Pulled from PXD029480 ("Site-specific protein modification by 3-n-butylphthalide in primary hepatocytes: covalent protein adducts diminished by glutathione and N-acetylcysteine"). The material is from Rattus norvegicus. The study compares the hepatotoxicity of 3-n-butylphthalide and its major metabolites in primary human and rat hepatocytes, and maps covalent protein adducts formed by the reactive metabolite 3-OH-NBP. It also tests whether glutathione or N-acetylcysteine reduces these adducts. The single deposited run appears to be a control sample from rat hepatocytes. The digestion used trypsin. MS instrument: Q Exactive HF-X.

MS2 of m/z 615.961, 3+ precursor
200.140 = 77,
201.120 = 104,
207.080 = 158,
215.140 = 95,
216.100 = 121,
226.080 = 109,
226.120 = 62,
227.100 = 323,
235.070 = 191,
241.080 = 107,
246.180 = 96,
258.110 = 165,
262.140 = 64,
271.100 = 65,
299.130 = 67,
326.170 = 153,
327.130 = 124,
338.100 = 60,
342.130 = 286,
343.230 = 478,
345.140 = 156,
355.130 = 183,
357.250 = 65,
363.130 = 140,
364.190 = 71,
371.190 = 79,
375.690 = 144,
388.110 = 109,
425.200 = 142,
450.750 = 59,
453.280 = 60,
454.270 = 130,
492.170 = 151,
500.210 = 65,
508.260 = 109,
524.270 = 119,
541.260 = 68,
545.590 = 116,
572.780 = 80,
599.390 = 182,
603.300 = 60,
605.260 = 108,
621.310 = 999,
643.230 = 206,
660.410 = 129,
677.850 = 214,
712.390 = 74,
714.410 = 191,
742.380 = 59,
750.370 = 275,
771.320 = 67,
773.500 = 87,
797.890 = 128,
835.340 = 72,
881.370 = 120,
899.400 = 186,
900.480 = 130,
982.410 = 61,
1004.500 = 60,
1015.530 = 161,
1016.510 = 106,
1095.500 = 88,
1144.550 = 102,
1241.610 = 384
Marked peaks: 207.08 a2, 227.10 internal PE, 235.07 b2, 246.18 y2, 327.13 internal SQE-H2O, 342.13 internal PED, 343.23 y3, 345.14 internal SQE, 363.13 b3, 371.19 internal QEL, 450.75 y7++, 453.28 y4-H2O, 454.27 y4-NH3, 492.17 b4, 508.26 y8++, 541.26 b5-CH4SO, 572.78 y9++, 599.39 y5, 605.26 b5, 621.31 y10++, 643.23 internal PEDWD, 677.85 y11++, 714.41 y6, 742.38 y12++, 797.89 y13-NH3++, 900.48 y7, 1015.53 y8, 1144.55 y9, 1241.61 y10
Leading candidate: M(+15.99)SQELPEDWDKQPVK
Confidence: 99%
Also possible: none close
Modified residues: oxidation on M1 | Formula: C80H124N20O28S | Theoretical neutral mass: 1844.8615 Da | Matched intensity: 60% | Bonds covered: 11 of 14 | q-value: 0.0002 | From protein: Protein disulfide-isomerase (P4hb, P04785) | Protein positions: 358-372 | Species: Rattus norvegicus | Neutral mass: 1844.861 Da | Residues the ladder does not order: M1-S2, K11-Q12, V14-K15